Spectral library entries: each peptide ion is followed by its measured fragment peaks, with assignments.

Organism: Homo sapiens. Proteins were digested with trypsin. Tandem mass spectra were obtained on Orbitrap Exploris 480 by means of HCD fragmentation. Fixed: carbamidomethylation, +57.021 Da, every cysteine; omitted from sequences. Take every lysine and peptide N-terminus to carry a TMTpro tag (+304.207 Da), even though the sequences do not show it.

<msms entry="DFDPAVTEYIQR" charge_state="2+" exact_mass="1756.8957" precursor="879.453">
<mass>110.071 119.620 119.732 120.081 136.075 138.055 158.092 159.091 169.097 169.133 171.076 173.149 175.119 204.086 230.170 232.176 233.180 283.140 286.151 303.177 305.214 323.224 388.288 390.302 392.246 394.160 418.298 420.241 440.283 451.319 463.282 465.780 498.255 567.309 579.324 606.845 631.409 661.318 663.385 682.335 713.910 777.484 809.412 814.448 850.426 870.951 908.479 949.494 950.493 1032.543 1059.554 1076.572 1077.575 1179.581 1180.585 1338.672 1339.671 1454.694 1580.736 1585.765 1586.754 1597.769 1601.777 1603.785</mass>
<intensity>10.6 3.5 4.5 10.2 20.9 9.5 3.9 2.6 3.4 2.8 4.2 2.5 19.8 2.9 18.5 3.3 7.0 2.6 5.4 3.2 13.7 23.7 3.1 2.7 2.5 2.6 8.7 14.5 4.7 12.0 2.5 3.1 2.9 2.5 10.3 6.5 3.3 3.3 4.1 32.7 2.5 2.6 2.9 7.2 7.0 2.8 3.2 2.7 3.9 3.0 4.8 77.7 100.0 2.5 3.6 5.6 15.3 2.8 3.2 2.7 3.6 15.4 12.8 19.1</intensity>
<annotation>"" "" "" "imm. F" "imm. Y" "" "y1-17" "" "" "" "" "" "y1" "" "" "" "" "" "y2-17" "y2" "intact tag" "" "" "" "a1" "internal TEY" "" "b1" "" "" "" "" "internal PAVTE" "b2" "y4" "" "" "y11-17^2+" "" "b3" "" "" "y6" "" "b5" "" "y7" "b6" "" "" "y9-17" "y9" "y9 iso1" "b8" "b8 iso1" "y11" "" "" "" "" "" "" "" ""</annotation>
</msms>
Assignment confidence: 99%

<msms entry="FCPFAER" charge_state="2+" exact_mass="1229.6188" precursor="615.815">
<mass>110.071 112.087 115.086 116.016 116.070 118.944 119.278 119.502 119.613 120.081 158.092 159.091 175.119 201.087 217.133 230.170 233.180 245.128 269.124 287.134 304.161 305.214 306.660 316.165 323.224 340.161 358.171 375.198 405.158 424.287 445.207 451.318 452.282 469.308 476.195 521.304 559.286 584.317 602.292 605.236 612.312 619.318 762.322 779.348 828.438 856.433 926.417 927.474 983.436 998.452 1001.461 1052.462 1053.463 1055.472 1056.467 1058.481 1069.488 1070.489 1073.497 1075.506 1098.484 1099.488 1101.491 1103.497</mass>
<intensity>3.7 5.9 3.6 4.2 5.7 3.9 3.6 4.5 2.8 6.9 8.8 5.9 56.0 3.6 12.6 9.3 3.1 7.0 4.3 3.8 3.4 6.8 9.4 8.6 4.6 2.9 6.3 5.0 11.2 6.4 5.8 3.2 18.7 4.5 4.9 5.9 5.1 6.0 16.9 3.2 40.9 19.4 9.1 12.2 7.2 12.4 6.0 6.7 3.4 4.8 11.3 7.7 13.4 8.3 9.3 14.4 43.1 92.2 81.7 100.0 4.2 4.8 6.5 6.2</intensity>
<annotation>"" "imm. R-17" "" "" "" "" "" "" "" "imm. F" "y1-17" "" "y1" "" "" "" "" "" "" "y2-17" "y2" "intact tag" "" "internal PFA" "" "" "y3-17" "y3" "internal CPF" "a1" "internal PFAE" "" "b1" "" "internal CPFA" "" "" "a2" "y5-17" "" "b2" "y5" "y6-17" "y6" "a4" "b4" "" "b5" "" "" "" "" "" "" "" "" "" "" "" "" "" "" "" ""</annotation>
</msms>
Assignment confidence: 98%

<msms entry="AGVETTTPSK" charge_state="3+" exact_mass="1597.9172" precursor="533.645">
<mass>139.086 141.066 157.097 167.081 171.113 175.107 185.092 195.076 203.102 213.087 230.170 232.177 233.180 240.134 252.676 266.674 278.113 286.139 296.124 305.214 317.704 318.205 331.195 348.257 358.716 368.729 372.714 376.251 381.719 388.287 401.242 414.232 423.238 432.270 433.272 450.759 451.319 464.755 473.761 504.346 520.340 531.337 537.348 538.351 548.336 617.392 633.388 634.401 635.404 660.380 661.383 718.397 718.442 734.434 736.451 744.419 761.429 762.430 819.444 827.456 835.483 845.467 863.478 946.512</mass>
<intensity>5.6 2.6 13.1 18.5 3.4 3.1 41.8 11.2 2.2 6.9 4.2 3.9 5.4 3.1 2.5 2.4 4.5 3.8 3.1 7.2 3.4 40.7 3.5 3.0 2.3 2.8 6.1 13.2 2.1 3.7 2.4 11.1 4.4 2.6 47.4 2.3 32.4 2.1 6.7 18.2 4.4 6.8 6.7 68.9 6.8 4.5 6.8 7.6 100.0 5.9 71.5 3.9 2.5 3.3 7.6 18.0 2.4 23.1 2.9 3.1 3.3 20.1 7.7 2.6</intensity>
<annotation>"" "" "internal GV" "internal PS-18" "" "internal TT-28" "internal PS" "" "internal TT" "" "" "" "" "" "" "" "" "internal GVE" "" "intact tag" "" "y3^2+" "" "a1" "" "y4^2+" "" "b1" "" "" "" "" "" "" "b2" "" "y1" "" "" "a3" "y2-18" "" "" "y2" "" "y3-18" "a4" "" "y3" "" "b4" "" "y4-18" "a5" "y4" "b5-18" "" "b5" "" "" "a6" "b6-18" "b6" "b7-18"</annotation>
</msms>
Assignment confidence: 99%

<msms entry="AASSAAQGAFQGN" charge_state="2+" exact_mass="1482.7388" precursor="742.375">
<mass>120.081 143.081 158.092 165.102 168.076 169.061 173.055 186.087 190.082 191.117 200.103 219.113 230.170 240.097 257.124 258.108 259.107 276.134 283.103 284.087 293.171 300.130 301.114 302.174 305.214 318.140 333.155 337.150 337.693 346.698 348.256 359.171 376.251 382.216 404.192 430.171 446.245 447.288 448.182 465.208 465.751 466.244 474.756 501.271 510.274 534.320 593.357 603.341 621.352 664.394 665.865 674.378 692.389 735.429 763.426 780.451 863.490 891.484 948.505 991.548 1002.517 1019.542 1138.612 1166.609</mass>
<intensity>100.0 4.0 5.0 18.5 8.2 6.0 4.8 20.2 6.6 7.6 11.6 4.4 5.9 7.5 15.2 4.0 6.0 42.5 9.0 5.7 7.5 27.9 12.7 7.0 7.1 11.9 7.9 7.7 38.7 23.8 4.8 4.0 22.8 27.6 4.8 7.5 4.9 25.8 7.7 5.2 6.2 7.2 68.5 3.9 3.9 18.3 4.3 26.8 40.7 11.5 4.3 19.9 83.4 6.0 78.9 9.1 7.2 32.1 37.3 11.6 6.2 35.9 4.2 6.0</intensity>
<annotation>"imm. F" "internal AA" "internal QG-28" "" "" "" "y2-17" "internal QG" "y2" "internal AF-28" "internal AQ" "internal AF" "" "" "internal AQG" "" "" "internal FQ" "" "" "" "y3-18" "y3-17" "" "intact tag" "y3" "internal FQG" "" "" "" "a1" "" "b1" "" "internal QGAF" "" "" "b2" "y4-17" "y4" "" "" "" "" "" "b3" "a4" "b4-18" "b4" "a5" "" "b5-18" "b5" "a6" "b6" "" "a7" "b7" "b8" "a9" "b9-17" "b9" "a10" "b10"</annotation>
</msms>
Assignment confidence: 99%

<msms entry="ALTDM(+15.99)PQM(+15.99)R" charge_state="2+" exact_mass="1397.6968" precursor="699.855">
<mass>110.071 115.086 123.397 155.081 158.092 171.076 175.119 226.118 230.170 232.176 233.180 305.214 323.224 348.256 362.235 376.251 419.292 451.318 466.240 481.250 483.266 489.335 545.249 547.263 566.303 590.381 593.329 622.847 625.329 629.340 630.301 631.841 635.354 635.856 657.331 658.850 660.344 667.855 677.414 681.330 692.343 694.299 705.409 774.468 782.377 788.446 852.444 895.462 959.459 966.500 972.432 1013.556 1038.531 1093.543 1109.567 1110.568 1115.589 1139.565 1143.580 1156.553 1174.566 1179.588 1221.607 1238.567</mass>
<intensity>3.4 2.5 2.0 1.9 2.6 2.8 11.5 2.9 5.7 1.7 4.4 5.5 5.7 2.5 2.1 9.0 2.7 2.0 3.7 6.1 5.1 5.1 3.6 2.1 31.0 2.5 4.8 2.0 7.4 1.8 17.4 1.8 1.7 100.0 1.8 1.9 5.2 58.7 9.9 1.7 1.7 3.8 34.5 1.7 2.9 8.8 6.8 3.8 2.4 2.2 1.8 2.3 2.2 2.3 3.2 43.7 23.3 3.1 1.8 1.9 16.7 9.6 2.9 2.5</intensity>
<annotation>"" "" "" "" "y1-17" "" "y1" "" "" "" "" "intact tag" "" "a1" "" "b1" "" "" "" "" "y4-64" "b2" "" "y4" "" "b3" "" "" "" "" "y5-64" "" "" "" "" "" "" "p-64^2+" "a4" "" "" "y5" "b4" "" "" "b5-64" "b5" "" "y8-64" "" "" "b7-64" "" "" "" "" "" "" "" "" "" "" "" ""</annotation>
</msms>
Assignment confidence: 99%